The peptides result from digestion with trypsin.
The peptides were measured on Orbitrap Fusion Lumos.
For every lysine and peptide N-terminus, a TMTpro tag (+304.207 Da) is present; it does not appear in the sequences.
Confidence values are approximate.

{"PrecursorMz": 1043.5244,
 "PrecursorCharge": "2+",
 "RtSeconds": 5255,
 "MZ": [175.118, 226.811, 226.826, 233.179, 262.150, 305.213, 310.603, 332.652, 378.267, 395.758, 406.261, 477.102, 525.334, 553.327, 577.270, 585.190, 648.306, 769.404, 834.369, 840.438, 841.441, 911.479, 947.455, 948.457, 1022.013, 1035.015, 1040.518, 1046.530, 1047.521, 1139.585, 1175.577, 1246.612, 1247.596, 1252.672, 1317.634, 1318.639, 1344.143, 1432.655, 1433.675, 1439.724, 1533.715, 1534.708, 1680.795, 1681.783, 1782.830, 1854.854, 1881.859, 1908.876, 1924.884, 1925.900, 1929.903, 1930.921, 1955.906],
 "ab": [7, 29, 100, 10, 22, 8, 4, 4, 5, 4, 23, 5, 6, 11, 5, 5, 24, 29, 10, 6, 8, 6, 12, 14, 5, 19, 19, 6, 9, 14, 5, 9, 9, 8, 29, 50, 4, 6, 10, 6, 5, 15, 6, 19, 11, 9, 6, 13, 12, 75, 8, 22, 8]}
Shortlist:
#1 TFTDAAEVIGEAWESR, almost certain
PTMs: only the fixed ones; Calculated mass: 2085.0339 Da; Precursor mass error: +0.1 ppm; Backbone bonds with an ion: 13 of 15; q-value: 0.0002; Stretches of unproven order: G10-E11, W13-E14
Ions assigned:
175.118  y(1)+
262.150  y(2)+
577.270  y(4)+
648.306  y(5)+
834.369  y(7)+
947.455  y(8)+
1046.530  y(9)+
1175.577  y(10)+
1246.612  y(11)+
1317.634  y(12)+
1432.655  y(13)+
1533.715  y(14)+
1680.795  y(15)+
406.261  b(1)+
553.327  b(2)+
769.404  b(4)+
840.438  b(5)+
911.479  b(6)+
1040.518  b(7)+
1139.585  b(8)+
1252.672  b(9)+
378.267  a(1)+
525.334  a(2)+
1035.015  prec-NH3++
305.213  intact tag
948.457  y(8)+ M+1